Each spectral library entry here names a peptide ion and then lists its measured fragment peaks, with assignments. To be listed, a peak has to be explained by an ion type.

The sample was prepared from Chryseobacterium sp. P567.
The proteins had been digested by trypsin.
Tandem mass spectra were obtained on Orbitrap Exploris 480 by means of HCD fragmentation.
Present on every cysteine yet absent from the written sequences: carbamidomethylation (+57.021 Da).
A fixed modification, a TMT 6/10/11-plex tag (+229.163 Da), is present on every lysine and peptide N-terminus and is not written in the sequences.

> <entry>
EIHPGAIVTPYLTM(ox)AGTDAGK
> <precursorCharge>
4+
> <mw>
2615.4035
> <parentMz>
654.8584
110.0710 59% (imm. H)
136.0755 95% (imm. Y)
226.1185 18% (int. PGA)
230.1699 76% (intact tag)
244.0924 16% (int. DAG)
376.2752 100% (y1)
417.7363 36% (b6^2)
433.2964 46% (y2)
474.2803 25% (b7^2)
504.3346 29% (y3)
523.8153 29% (b8^2)
565.3309 37% (b9-18^2)
574.3367 25% (b9^2)
609.3545 36% (b3)
619.3574 26% (y4)
704.3954 20% (b11^2)
720.4087 16% (y5)
777.4318 18% (y6)
$$$$
Match confidence: near certain

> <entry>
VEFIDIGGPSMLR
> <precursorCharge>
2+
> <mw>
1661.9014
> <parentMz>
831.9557
120.0807 32% (imm. F)
175.1189 41% (y1)
230.1703 100% (intact tag)
301.2437 31% (a1)
329.2388 39% (b1)
430.2864 11% (a2)
458.2815 50% (b2)
577.3556 11% (a3)
586.3022 7% (y5-17)
605.3503 38% (b3)
660.3471 8% (y6)
700.3428 7% (y7-17)
717.3713 24% (y7)
718.4371 16% (b4)
822.9539 14% (precursor-18^2)
945.4807 31% (y9)
946.5540 17% (b6)
1003.5646 18% (b7)
1058.5663 18% (y10)
1060.5859 28% (b8)
1205.6349 32% (y11)
1244.6609 9% (b10)
1334.6781 43% (y12)
$$$$
Match confidence: near certain

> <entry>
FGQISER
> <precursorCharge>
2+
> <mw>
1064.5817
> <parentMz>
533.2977
112.0868 12% (imm. R-17)
120.0806 4% (imm. F)
157.1085 3% (y1-18)
158.0923 22% (y1-17)
175.1189 100% (y1)
186.0873 6% (int. GQ)
189.0869 6% (int. SE-28)
199.0712 3% (int. SE-18)
217.0818 13% (int. SE)
230.1702 54% (intact tag)
287.1348 8% (y2-17)
304.1616 6% (y2)
349.2438 12% (a1)
374.1671 14% (y3-17)
377.2388 18% (b1)
391.1936 8% (y3)
434.2597 14% (b2)
487.2507 4% (y4-17)
504.2776 7% (y4)
524.2930 16% (precursor-18^2)
562.3184 92% (b3)
632.3381 4% (y5)
647.4070 18% (a4)
658.3710 2% (b4-17)
672.3301 3% (y6-17)
675.4025 38% (b4)
689.3571 36% (y6)
734.4396 5% (a5)
744.4243 10% (b5-18)
762.4340 33% (b5)
863.4808 17% (a6)
873.4661 6% (b6-18)
891.4743 28% (b6)
$$$$
Match confidence: near certain

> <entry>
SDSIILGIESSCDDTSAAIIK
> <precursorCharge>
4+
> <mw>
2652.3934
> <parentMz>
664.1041
133.0430 12% (imm. C(cam))
143.1179 11% (int. LG-28)
171.1128 7% (int. LG)
230.1702 15% (intact tag)
243.1339 3% (int. IE)
248.0697 3% (int. SC)
284.1971 4% (int. ILG)
300.1555 4% (int. GIE)
376.2758 76% (y1)
391.0916 5% (int. CDD)
432.2300 5% (b2)
478.1237 4% (int. SCDD)
489.3599 100% (y2)
519.2611 14% (b3)
602.4439 37% (y3)
604.3482 12% (a4)
614.3336 3% (b4-18)
632.3423 59% (b4)
673.4815 27% (y4)
717.4307 6% (a5)
744.5179 11% (y5)
745.4294 72% (b5)
831.5489 12% (y6)
858.5131 23% (b6)
915.5349 52% (b7)
932.5953 5% (y7)
1028.6182 10% (b8)
1157.6609 6% (b9)
$$$$
Match confidence: near certain

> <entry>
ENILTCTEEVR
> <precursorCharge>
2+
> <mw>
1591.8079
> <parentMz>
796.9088
112.0868 6% (imm. R-17)
158.0922 14% (y1-17)
175.1187 67% (y1)
230.1700 55% (intact tag)
231.0974 6% (int. TE)
257.1606 15% (y2-17)
262.0843 5% (int. TC)
274.1872 100% (y2)
331.2175 26% (a1)
359.2126 50% (b1)
403.2297 26% (y3)
445.2610 11% (a2)
473.2555 52% (b2)
520.1708 5% (int. CTEE)
558.3442 33% (a3)
586.3393 63% (b3)
633.3192 7% (y5)
671.4258 6% (a4)
699.4227 63% (b4)
782.4597 6% (b5-18)
787.9045 29% (precursor-18^2)
788.3978 45% (precursor-17^2)
793.3481 13% (y6)
800.4698 35% (b5)
894.3963 35% (y7)
932.5039 6% (a6)
960.5015 19% (b6)
1007.4810 50% (y8)
1061.5482 13% (b7)
1120.5641 24% (y9)
1190.5908 32% (b8)
1217.5785 6% (y10-17)
1234.6089 53% (y10)
1291.6407 9% (a9)
1319.6326 54% (b9)
$$$$
Match confidence: near certain

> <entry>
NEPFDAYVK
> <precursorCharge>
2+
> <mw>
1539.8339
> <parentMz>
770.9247
120.0807 4% (imm. F)
136.0755 8% (imm. Y)
230.1699 93% (intact tag)
316.2180 13% (a1)
344.2129 46% (b1)
360.1550 7% (int. PFD)
376.2755 70% (y1)
431.1909 6% (int. PFDA)
445.2604 53% (a2)
473.2552 100% (b2)
475.3437 30% (y2)
570.3070 8% (b3)
594.2559 5% (int. PFDAY)
638.4066 24% (y3)
689.3802 7% (a4)
709.4437 82% (y4)
717.3762 7% (b4)
761.9188 15% (precursor-18^2)
762.4111 29% (precursor-17^2)
815.3758 4% (b5-17)
824.4701 17% (y5)
832.4017 86% (b5)
903.4384 27% (b6)
971.5400 8% (y6)
1038.5073 10% (a7)
1066.5029 33% (b7)
1068.5908 78% (y7)
1137.5793 3% (a8)
1165.5712 21% (b8)
1179.6254 5% (y8-18)
1197.6340 13% (y8)
$$$$
Match confidence: near certain